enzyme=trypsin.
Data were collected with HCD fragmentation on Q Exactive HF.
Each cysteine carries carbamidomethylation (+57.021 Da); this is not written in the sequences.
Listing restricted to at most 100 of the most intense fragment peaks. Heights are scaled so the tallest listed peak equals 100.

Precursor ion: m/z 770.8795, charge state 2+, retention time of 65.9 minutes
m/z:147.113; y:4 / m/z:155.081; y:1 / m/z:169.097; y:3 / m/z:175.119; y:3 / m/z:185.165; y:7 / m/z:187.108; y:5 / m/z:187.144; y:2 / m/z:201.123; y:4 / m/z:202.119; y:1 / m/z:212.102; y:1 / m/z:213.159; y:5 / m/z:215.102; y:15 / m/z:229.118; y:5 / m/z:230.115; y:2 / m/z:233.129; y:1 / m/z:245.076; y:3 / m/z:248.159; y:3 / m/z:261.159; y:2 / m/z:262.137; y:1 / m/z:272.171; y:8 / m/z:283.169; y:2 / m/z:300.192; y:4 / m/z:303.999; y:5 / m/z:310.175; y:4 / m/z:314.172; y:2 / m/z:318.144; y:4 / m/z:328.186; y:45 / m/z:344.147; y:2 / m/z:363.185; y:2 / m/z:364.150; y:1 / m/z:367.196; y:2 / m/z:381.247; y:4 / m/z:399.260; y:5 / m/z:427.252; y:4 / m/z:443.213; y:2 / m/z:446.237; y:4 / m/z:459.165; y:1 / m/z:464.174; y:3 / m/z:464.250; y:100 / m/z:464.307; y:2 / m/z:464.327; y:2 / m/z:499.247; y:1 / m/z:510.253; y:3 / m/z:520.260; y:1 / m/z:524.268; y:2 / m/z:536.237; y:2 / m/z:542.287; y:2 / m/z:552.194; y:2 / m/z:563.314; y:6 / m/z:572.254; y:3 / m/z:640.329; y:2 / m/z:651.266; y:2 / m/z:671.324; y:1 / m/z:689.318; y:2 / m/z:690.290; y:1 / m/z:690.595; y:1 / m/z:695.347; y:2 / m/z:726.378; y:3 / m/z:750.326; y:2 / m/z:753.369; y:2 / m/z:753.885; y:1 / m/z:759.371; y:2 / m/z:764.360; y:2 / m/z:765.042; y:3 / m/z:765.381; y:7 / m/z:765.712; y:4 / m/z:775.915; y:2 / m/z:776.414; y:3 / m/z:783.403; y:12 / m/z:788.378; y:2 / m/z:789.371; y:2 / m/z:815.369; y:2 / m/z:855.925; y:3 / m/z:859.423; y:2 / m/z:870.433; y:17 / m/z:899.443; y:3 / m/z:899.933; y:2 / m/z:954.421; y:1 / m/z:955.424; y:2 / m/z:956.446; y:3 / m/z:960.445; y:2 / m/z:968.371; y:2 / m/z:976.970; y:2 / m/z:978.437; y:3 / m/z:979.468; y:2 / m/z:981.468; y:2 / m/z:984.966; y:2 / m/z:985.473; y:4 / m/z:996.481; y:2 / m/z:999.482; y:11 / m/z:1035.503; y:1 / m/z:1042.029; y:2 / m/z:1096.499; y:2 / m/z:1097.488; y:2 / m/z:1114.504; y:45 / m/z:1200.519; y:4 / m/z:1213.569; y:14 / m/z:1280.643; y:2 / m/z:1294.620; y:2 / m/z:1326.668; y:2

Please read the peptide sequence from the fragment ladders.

With a charge of 2+, the precursor at m/z 770.8795 amounts to 1539.744 Da as a neutral molecule.

y series, read from the C-terminus, beginning at water plus a proton (19.018):
y1 147.113: +128.095 = K
y2 310.175: +163.062 = Y
y3 367.196: +57.021 = G
y4 464.250: +97.054 = P
y5 563.314: +99.064 = V
y6 726.378: +163.064 = Y
y7 783.403: +57.025 = G
y8 870.433: +87.030 = S
y9 999.482: +129.049 = E
y10 1114.504: +115.022 = D
y11 1213.569: +99.065 = V
y12 1326.668: +113.099 = L/I
Last y ion to whole peptide (MH+): 214.08 = maybe D + V; order not shown

b series, N-terminal end first, starting from the mass of a proton (1.007):
b2 215.102: +214.095 = maybe D + V; order not shown
b3 328.186: +113.084 = L/I
b4 427.252: +99.066 = V
b5 542.287: +115.035 = D
b6 671.324: +129.037 = E
b8 815.369: +144.045 = maybe G + S; order not shown
b9 978.437: +163.068 = Y

Sequence with mass gaps: [gap 214.095]LVDESGYVPGYK. L stands for leucine or isoleucine, which have the same mass.

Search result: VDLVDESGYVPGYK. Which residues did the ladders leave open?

VD accounts for the 214.095 gap (calc. 214.095).
Its calculated mass is 1539.746 Da, and the precursor gives 1539.744.

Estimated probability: 99%
Fragment matches:
* 147.113 = y1
* 155.081 = internal PG
* 185.165 = internal LV-CO
* 187.108 = a2
* 201.123 = internal DL-CO
* 213.159 = internal LV
* 215.102 = b2
* 229.118 = internal DL
* 245.076 = internal DE
* 300.192 = a3
* 310.175 = y2
* 318.144 = internal PGY
* 328.186 = b3
* 344.147 = internal VDE
* 367.196 = y3
* 399.260 = a4
* 427.252 = b4
* 443.213 = internal DLVD
* 446.237 = y4-H2O
* 464.250 = y4
* 524.268 = b5-H2O
* 542.287 = b5
* 563.314 = y5
* 671.324 = b6
* 726.378 = y6
* 783.403 = y7
* 815.369 = b8
* 870.433 = y8
* 978.437 = b9
* 981.468 = y9-H2O
* 999.482 = y9
* 1096.499 = y10-H2O
* 1097.488 = y10-NH3
* 1114.504 = y10
* 1213.569 = y11
* 1326.668 = y12